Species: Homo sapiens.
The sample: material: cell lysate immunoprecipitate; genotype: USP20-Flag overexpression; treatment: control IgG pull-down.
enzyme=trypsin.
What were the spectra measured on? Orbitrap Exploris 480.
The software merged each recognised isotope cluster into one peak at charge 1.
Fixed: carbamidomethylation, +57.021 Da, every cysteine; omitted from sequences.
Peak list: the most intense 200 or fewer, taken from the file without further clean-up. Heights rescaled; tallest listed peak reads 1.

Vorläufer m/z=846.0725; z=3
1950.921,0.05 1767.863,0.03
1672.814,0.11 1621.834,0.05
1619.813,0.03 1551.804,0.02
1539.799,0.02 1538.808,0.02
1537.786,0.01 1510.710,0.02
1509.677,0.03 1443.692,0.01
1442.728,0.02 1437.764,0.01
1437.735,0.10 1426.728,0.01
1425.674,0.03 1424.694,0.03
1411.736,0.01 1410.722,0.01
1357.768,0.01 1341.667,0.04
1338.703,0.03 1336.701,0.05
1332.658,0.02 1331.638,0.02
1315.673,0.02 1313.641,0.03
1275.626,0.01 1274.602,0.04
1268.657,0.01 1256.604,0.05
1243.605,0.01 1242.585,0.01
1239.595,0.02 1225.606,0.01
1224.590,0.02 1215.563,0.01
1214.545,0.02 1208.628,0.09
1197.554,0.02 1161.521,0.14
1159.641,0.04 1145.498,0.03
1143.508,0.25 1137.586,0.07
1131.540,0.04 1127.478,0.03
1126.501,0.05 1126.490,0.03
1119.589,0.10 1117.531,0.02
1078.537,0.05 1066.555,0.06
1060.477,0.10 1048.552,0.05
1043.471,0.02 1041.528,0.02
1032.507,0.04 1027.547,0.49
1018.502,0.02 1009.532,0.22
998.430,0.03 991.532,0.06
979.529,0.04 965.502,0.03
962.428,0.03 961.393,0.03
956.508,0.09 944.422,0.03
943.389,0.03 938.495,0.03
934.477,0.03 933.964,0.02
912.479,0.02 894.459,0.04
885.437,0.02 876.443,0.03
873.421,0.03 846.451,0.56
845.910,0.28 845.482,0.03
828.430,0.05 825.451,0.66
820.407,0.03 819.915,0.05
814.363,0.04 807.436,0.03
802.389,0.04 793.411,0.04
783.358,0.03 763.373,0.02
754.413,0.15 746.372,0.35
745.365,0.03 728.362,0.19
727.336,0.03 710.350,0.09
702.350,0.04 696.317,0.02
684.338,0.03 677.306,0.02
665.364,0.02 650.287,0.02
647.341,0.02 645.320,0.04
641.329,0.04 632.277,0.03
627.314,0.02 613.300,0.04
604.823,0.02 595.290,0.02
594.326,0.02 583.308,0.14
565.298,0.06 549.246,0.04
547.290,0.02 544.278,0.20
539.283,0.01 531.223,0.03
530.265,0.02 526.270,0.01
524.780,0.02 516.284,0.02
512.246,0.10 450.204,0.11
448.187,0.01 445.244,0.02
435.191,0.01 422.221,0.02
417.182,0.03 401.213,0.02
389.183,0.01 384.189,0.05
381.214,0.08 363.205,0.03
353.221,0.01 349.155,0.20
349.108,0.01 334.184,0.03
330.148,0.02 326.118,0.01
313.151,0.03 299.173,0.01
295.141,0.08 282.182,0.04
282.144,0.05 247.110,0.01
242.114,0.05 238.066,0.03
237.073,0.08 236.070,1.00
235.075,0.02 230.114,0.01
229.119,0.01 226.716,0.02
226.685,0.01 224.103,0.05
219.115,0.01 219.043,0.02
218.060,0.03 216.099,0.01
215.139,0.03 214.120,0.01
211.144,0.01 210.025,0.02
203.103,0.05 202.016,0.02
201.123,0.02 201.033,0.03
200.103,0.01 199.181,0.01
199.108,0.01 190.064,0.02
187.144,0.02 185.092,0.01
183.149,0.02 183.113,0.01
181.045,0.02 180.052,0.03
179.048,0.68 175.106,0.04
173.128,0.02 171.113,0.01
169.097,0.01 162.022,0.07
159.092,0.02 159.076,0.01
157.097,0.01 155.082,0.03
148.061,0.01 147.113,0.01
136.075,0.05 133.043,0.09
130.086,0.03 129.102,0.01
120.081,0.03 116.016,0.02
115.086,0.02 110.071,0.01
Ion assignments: 133.043 C(cam) immonium, 136.075 Y immonium, 155.082 PG internal, 159.076 SA internal, 169.097 AP internal, 171.113 LG internal, 173.128 VT-CO internal, 175.106 a2, 179.048 y1, 180.052 y1 M+1, 183.113 VT-H2O internal, 183.149 PL-CO internal, 185.092 b2-H2O, 187.144 TL-CO internal, 199.108 TP internal, 200.103 AQ internal, 201.123 VT internal, 203.103 b2, 211.144 PL internal, 215.139 TL internal, 216.099 TN internal, 218.060 y2-H2O, 219.115 M[Oxidation]V-CO internal, 224.103 PGS-H2O internal, 230.114 QT internal, 235.075 SM[Oxidation] internal, 236.070 y2, 237.073 y2 M+1, 242.114 PGS internal, 247.110 M[Oxidation]V internal, 282.144 b3-H2O, 282.182 PLA internal, 313.151 APGS internal, 349.155 y3, 381.214 PPSV internal, 384.189 PGSAA internal, 435.191 SM[Oxidation]VT internal, 445.244 YPLA internal, 448.187 NSM[Oxidation]V internal, 450.204 y4, 512.246 PGSAAQ internal, 544.278 PPSVY internal, 565.298 b6-H2O, 583.308 b6, 641.329 PPSVYP internal, 728.362 b7-H2O, 746.372 b7, 938.495 b9-H2O, 956.508 b9, 998.430 y9, 1009.532 b10-H2O, 1027.547 b10, 1126.490 y10, 1268.657 b13, 1410.722 b15, 1411.736 b15 M+1, 1509.677 y15, 1621.834 b17-H2O
Suggested sequence: TTPPSVYPLAPGSAAQTNSM[Oxidation]VTLGC [90%]
PTMs: oxidation on M20
Molecular formula: C108H174N28O38S2
Calculated monoisotopic mass: 2535.1985 Da
Precursor mass error: -1.1 ppm
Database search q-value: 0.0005
Residues whose order the peaks leave open: P3-V6, P8-L9, P11-S13, T17-V21